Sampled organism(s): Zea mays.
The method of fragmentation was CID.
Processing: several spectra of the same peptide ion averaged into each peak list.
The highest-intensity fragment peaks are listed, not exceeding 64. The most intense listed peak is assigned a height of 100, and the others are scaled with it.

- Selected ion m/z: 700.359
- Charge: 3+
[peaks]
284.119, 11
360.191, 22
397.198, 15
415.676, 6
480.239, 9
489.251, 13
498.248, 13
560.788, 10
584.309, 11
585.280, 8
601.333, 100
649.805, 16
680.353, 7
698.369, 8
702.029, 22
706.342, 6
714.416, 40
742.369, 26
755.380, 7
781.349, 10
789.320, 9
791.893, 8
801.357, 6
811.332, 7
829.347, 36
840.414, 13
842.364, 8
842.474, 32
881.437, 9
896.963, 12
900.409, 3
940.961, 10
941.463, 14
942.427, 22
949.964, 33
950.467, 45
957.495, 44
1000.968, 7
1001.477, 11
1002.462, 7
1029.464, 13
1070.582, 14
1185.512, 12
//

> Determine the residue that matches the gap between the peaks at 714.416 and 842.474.
Spacing 128.058 -> glutamine (Q), residue mass 128.059.

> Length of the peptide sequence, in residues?
Its length is 19 residues.

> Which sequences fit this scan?
TVPDALTSDEIDQLLQANR
Assignment confidence: 98%

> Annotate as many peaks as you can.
{"y3+": 360.19, "y5+": 601.33, "y6+": 714.42, "y7+": 842.47, "y8+": 957.50, "y9+": 1070.58, "y17++": 949.96, "b7+": 698.37, "b9+": 900.41, "b10+": 1029.46, "y5-NH3+": 584.31, "y17-H2O++": 940.96, "y17-NH3++": 941.46, "b7-H2O+": 680.35, "a10+": 1001.48, "int(PDA)": 284.12, "int(PDAL)": 397.20, "int(PDALT)": 498.25, "int(PDALTS)": 585.28, "y17++ 13C": 950.47}

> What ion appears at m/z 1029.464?
m/z: 1029.464 | Ion: b10+ | Description: the first 10 residues (TVPDALTSDE), charge 1+

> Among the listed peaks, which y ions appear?
y3, y5, y6, y7, y8, y9 and y17.